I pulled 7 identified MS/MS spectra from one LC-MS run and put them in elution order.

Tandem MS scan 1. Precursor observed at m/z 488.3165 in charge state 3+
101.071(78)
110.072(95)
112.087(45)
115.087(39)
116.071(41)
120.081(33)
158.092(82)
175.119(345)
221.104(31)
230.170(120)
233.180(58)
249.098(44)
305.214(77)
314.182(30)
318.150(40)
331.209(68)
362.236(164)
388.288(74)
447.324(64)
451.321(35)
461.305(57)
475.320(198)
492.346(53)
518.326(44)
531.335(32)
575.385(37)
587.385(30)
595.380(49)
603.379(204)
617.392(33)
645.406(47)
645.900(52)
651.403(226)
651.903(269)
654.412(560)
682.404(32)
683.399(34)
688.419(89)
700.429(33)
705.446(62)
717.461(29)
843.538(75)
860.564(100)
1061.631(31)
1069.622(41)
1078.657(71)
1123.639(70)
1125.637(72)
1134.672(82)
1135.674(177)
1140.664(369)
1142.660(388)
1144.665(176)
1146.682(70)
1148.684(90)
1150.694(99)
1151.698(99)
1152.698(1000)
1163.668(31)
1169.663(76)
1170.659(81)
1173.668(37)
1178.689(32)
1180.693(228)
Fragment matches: 175.119 (y1); 331.209 (y3); 860.564 (y5); 362.236 (b1); 475.320 (b2); 603.379 (b3); 700.429 (b4); 595.380 (b6^2); 158.092 (y1-NH3); 314.182 (y3-NH3); 843.538 (y5-NH3); 683.399 (b4-NH3); 447.324 (a2); 575.385 (a3); 587.385 (internal-PK[+304.2071]G); 101.071 (immonium Q); 112.087 (immonium R-NH3); 305.214 (whole tag)
Proposed sequence: [+304.2071]-GLQPK[+304.2071]GVR
Match probability: 99%
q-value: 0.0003

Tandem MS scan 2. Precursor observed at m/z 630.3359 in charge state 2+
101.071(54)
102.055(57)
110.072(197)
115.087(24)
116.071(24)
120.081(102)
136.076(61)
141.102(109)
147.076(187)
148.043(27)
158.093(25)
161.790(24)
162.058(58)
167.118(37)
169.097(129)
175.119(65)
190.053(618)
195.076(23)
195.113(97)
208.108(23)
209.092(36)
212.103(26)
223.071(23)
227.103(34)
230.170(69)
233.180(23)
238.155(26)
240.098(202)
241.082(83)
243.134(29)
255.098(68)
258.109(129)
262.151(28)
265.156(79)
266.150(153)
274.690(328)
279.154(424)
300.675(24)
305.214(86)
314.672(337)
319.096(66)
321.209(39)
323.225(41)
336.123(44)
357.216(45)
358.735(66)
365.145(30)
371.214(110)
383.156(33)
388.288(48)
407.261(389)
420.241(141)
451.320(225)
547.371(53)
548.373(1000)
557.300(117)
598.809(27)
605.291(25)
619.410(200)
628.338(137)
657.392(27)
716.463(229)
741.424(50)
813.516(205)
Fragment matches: 451.320 (y1); 548.373 (y2); 619.410 (y3); 716.463 (y4); 358.735 (y4^2); 813.516 (y5); 407.261 (y5^2); 190.053 (b1); 319.096 (b2); 255.098 (b2-CH4SO); 383.156 (b3-CH4SO); 162.058 (a1); 141.102 (internal-PA-CO); 167.118 (internal-PP-CO); 169.097 (internal-PA); 195.113 (internal-PP); 240.098 (internal-EQ-H2O); 258.109 (internal-EQ); 266.150 (internal-PPA); 101.071 (immonium Q); 102.055 (immonium E); 305.214 (whole tag)
Proposed sequence: [+42.0106]-M[+15.9949]EQPPAPK[+304.2071]
Match probability: 99%
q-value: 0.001

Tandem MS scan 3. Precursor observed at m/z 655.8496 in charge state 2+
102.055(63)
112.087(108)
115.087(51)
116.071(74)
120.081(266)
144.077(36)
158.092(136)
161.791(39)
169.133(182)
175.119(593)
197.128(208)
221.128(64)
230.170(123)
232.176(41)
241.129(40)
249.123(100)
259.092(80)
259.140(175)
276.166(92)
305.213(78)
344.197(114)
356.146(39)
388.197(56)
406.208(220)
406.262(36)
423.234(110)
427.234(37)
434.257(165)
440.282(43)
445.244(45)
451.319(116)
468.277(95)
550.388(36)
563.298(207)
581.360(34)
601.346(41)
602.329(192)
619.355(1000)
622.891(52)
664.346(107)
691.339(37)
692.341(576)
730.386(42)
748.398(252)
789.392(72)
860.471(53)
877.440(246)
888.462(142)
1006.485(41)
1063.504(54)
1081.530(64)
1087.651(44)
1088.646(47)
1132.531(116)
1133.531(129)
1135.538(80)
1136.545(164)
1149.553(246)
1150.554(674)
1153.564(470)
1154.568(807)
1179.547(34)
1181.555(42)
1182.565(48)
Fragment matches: 175.119 (y1); 276.166 (y2); 423.234 (y3); 619.355 (y5); 748.398 (y6); 877.440 (y7); 434.257 (b1); 563.298 (b2); 692.341 (b3); 789.392 (b4); 888.462 (b5); 158.092 (y1-NH3); 259.140 (y2-NH3); 406.208 (y3-NH3); 601.346 (y5-H2O); 602.329 (y5-NH3); 730.386 (y6-H2O); 406.262 (a1); 664.346 (a3); 860.471 (a5); 169.133 (internal-PV-CO); 197.128 (internal-PV); 221.128 (internal-FT-CO); 249.123 (internal-FT); 259.092 (internal-EE); 344.197 (internal-PVF); 356.146 (internal-EEP); 445.244 (internal-PVFT); 102.055 (immonium E); 112.087 (immonium R-NH3); 120.081 (immonium F); 305.213 (whole tag)
Proposed sequence: [+304.2071]-EEEPVFTR
Match probability: 99%
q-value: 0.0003

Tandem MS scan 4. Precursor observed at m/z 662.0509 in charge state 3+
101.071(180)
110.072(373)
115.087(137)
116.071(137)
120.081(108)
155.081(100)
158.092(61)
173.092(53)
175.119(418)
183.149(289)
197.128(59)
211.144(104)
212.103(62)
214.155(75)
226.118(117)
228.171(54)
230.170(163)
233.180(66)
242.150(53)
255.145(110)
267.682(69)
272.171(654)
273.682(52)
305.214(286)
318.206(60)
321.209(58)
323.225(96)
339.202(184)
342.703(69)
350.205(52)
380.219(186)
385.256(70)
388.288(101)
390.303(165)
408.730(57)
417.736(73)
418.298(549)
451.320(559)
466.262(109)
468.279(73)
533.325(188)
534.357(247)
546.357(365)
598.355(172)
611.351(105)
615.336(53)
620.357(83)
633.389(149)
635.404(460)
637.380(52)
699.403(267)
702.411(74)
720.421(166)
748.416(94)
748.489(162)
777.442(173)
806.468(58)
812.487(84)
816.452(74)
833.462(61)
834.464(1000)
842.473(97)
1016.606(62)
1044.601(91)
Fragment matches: 451.320 (y1); 598.355 (y2); 699.403 (y3); 350.205 (y3^2); 812.487 (y4); 418.298 (b1); 546.357 (b2); 633.389 (b3); 720.421 (b4); 777.442 (b5); 834.464 (b6); 1044.601 (b8); 534.357 (y2-CH4SO); 635.404 (y3-CH4SO); 318.206 (y3-CH4SO^2); 748.489 (y4-CH4SO); 702.411 (b4-H2O); 816.452 (b6-H2O); 390.303 (a1); 806.468 (a6); 1016.606 (a8); 212.103 (internal-GGP); 339.202 (internal-PLQ); 101.071 (immonium Q); 305.214 (whole tag)
Proposed sequence: [+304.2071]-IQSSGGPLQITM[+15.9949]K[+304.2071]
Match probability: 99%
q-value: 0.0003

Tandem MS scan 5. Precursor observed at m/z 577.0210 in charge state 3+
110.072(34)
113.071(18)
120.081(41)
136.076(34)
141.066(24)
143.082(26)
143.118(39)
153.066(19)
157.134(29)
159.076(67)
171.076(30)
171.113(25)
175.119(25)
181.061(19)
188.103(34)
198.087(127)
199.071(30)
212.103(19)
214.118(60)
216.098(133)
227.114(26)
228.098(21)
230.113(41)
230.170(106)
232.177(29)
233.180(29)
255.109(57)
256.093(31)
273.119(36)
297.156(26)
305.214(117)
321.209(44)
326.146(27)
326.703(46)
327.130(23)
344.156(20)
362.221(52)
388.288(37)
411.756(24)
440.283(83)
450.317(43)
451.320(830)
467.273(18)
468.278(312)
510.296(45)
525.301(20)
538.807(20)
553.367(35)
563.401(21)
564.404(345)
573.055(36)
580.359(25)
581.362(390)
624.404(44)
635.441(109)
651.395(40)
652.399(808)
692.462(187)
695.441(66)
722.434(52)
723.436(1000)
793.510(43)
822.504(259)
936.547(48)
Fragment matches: 451.320 (y1); 564.404 (y2); 635.441 (y3); 692.462 (y4); 793.510 (y5); 468.278 (b1); 581.362 (b2); 652.399 (b3); 723.436 (b4); 822.504 (b5); 936.547 (b6); 440.283 (a1); 553.367 (a2); 624.404 (a3); 695.441 (a4); 141.066 (internal-TG-H2O); 143.082 (internal-AA); 143.118 (internal-AV-CO); 159.076 (internal-TG); 171.113 (internal-AV); 188.103 (internal-NT-CO); 198.087 (internal-NT-H2O); 212.103 (internal-TGA-H2O); 214.118 (internal-VN); 216.098 (internal-NT); 230.113 (internal-TGA); 255.109 (internal-NTG-H2O); 273.119 (internal-NTG); 344.156 (internal-NTGA); 136.076 (immonium Y); 305.214 (whole tag)
Proposed sequence: [+304.2071]-YLAAVNTGAIK[+304.2071]
Match probability: 99%
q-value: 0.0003

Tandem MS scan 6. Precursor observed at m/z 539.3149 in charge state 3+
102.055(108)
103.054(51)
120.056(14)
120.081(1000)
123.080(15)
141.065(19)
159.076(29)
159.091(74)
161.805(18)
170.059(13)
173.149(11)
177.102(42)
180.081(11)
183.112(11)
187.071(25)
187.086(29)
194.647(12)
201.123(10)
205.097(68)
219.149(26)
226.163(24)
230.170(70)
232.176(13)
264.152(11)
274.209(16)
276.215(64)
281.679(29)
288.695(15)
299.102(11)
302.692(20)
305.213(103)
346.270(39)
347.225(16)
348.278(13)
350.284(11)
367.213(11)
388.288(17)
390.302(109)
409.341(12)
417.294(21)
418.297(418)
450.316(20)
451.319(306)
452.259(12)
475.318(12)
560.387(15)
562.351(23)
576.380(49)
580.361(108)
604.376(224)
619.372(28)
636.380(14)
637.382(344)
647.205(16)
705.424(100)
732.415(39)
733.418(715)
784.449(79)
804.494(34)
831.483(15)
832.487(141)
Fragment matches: 451.319 (y1); 226.163 (y1^2); 580.361 (y2); 637.382 (y3); 784.449 (y4); 418.297 (b1); 604.376 (b2); 733.418 (b3); 832.487 (b4); 562.351 (y2-H2O); 281.679 (y2-H2O^2); 619.372 (y3-H2O); 390.302 (a1); 576.380 (a2); 705.424 (a3); 804.494 (a4); 159.076 (internal-GE-CO); 177.102 (internal-FG-CO); 187.071 (internal-GE); 205.097 (internal-FG); 102.055 (immonium E); 120.081 (immonium F); 159.091 (immonium W); 305.213 (whole tag)
Proposed sequence: [+304.2071]-LWEVFGEK[+304.2071]
Match probability: 99%
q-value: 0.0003

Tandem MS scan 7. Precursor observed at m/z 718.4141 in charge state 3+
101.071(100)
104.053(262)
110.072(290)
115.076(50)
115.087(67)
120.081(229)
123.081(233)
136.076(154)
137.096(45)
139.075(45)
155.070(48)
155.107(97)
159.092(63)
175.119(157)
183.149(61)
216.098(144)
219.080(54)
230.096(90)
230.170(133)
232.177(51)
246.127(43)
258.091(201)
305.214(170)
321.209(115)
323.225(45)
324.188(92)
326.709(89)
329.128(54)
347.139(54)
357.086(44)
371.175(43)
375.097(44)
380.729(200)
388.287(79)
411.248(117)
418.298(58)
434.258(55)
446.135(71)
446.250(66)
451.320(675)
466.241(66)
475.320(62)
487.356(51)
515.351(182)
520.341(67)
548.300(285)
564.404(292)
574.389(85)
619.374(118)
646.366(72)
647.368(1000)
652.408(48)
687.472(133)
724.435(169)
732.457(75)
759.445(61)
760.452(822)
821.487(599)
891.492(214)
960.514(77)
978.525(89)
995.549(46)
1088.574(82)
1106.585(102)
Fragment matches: 451.320 (y1); 564.404 (y2); 724.435 (y3); 821.487 (y4); 411.248 (y4^2); 434.258 (b1); 548.300 (b2); 647.368 (b3); 760.452 (b4); 891.492 (b5); 978.525 (b6); 1106.585 (b7); 960.514 (b6-H2O); 1088.574 (b7-H2O); 619.374 (a3); 732.457 (a4); 216.098 (internal-SQ); 219.080 (internal-MS); 230.096 (internal-PC[+57.0215]-CO); 258.091 (internal-PC[+57.0215]); 329.128 (internal-MSQ-H2O); 347.139 (internal-MSQ); 371.175 (internal-LPC[+57.0215]); 101.071 (immonium Q); 104.053 (immonium M); 305.214 (whole tag)
Proposed sequence: [+304.2071]-ENVIMSQILPC[+57.0215]IK[+304.2071]
Match probability: 99%
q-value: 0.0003

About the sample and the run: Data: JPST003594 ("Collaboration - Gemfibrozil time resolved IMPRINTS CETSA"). organism=Homo sapiens. PC3 cells treated with gemfibrozil or DMSO, heat-challenged at several temperatures, soluble proteins digested, TMT16 labelled and pooled per temperature, fractionated offline, analysed on a Q Exactive. Sample conditions: strain: PC3; fraction: 18. Protease: trypsin. Mass spectrometer: Q Exactive. Fragmentation method: HCD.